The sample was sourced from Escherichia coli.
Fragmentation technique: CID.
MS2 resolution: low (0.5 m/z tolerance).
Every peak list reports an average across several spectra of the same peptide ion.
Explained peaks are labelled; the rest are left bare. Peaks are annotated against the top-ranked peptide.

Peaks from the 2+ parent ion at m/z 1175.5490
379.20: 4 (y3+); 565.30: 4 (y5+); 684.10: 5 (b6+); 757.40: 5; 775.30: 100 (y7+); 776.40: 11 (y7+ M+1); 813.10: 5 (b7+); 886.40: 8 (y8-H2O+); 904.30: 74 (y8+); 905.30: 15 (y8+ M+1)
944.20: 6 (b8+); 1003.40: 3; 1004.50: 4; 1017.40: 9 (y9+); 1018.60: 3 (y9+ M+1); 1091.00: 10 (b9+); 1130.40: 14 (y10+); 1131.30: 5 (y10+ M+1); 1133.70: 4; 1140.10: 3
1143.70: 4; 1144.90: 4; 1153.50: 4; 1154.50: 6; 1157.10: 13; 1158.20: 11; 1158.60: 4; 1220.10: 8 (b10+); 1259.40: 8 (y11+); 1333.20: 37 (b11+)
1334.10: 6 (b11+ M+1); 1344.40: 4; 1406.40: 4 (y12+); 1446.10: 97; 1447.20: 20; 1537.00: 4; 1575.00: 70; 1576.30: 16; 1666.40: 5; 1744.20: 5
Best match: Q[-17.0265]DQTDIEMFELLEPIADGFR
Reliability: very strong, 99%
Mods: cyclisation to pyroglutamate on Q1 | Molecular formula: C104H156N24O36S | From protein: Catalase-peroxidase (katG, P13029) | Order taken from the database: Q1-I6, P14-I15, A16-D17, G18-R20